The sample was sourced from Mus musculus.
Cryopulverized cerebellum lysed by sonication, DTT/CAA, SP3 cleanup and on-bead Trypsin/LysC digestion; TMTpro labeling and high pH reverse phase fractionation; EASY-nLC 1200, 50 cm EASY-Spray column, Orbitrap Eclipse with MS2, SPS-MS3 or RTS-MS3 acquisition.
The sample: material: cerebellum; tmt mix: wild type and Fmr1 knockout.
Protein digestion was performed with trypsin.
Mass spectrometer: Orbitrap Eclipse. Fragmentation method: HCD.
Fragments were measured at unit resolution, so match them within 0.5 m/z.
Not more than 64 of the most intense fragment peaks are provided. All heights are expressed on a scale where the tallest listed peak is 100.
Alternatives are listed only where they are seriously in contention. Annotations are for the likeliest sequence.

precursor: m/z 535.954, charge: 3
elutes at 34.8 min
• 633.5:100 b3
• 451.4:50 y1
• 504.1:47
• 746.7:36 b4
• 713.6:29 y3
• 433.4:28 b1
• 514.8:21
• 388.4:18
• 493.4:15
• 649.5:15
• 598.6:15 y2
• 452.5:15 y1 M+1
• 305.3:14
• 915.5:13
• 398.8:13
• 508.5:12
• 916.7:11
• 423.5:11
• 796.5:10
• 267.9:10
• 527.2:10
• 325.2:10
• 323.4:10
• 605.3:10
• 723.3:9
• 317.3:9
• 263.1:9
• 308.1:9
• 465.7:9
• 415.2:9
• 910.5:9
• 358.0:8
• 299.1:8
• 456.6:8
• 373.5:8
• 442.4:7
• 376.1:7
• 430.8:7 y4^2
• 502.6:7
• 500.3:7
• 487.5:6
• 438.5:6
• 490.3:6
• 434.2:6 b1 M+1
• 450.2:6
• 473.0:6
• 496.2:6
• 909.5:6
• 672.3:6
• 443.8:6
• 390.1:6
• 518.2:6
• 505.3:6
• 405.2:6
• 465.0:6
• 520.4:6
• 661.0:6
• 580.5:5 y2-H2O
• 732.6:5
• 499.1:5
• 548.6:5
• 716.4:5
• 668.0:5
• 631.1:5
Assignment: (tmtpro)-QAEIM(ox)DM(ox)K(tmtpro)
Assignment confidence: high, 99%
Monoisotopic mass: 1604.8399 Da | Intensity explained: 37% | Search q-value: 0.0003 | Protein match: Charged multivesicular body protein 2a (Chmp2a, Q9DB34) | Residues: 132-139 | Order taken from the database: A2-E3